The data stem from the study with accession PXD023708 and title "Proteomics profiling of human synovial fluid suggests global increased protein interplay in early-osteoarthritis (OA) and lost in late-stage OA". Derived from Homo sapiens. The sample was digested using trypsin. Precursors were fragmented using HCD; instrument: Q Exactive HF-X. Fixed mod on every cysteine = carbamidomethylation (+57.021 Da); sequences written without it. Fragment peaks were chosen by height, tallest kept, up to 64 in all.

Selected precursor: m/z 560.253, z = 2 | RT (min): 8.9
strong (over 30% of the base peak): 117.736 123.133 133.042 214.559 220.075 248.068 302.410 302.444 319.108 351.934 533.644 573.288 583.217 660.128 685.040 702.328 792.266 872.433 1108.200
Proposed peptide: CSAVEPEAEK, probability 80%; or something unlisted, probability 20%
Observed mass: 1118.491 Da
Ions assigned:
ion	m/z
y5	573.288
y6	702.328
y8	872.433
b2	248.068
b3	319.108
a1	133.042
a2	220.075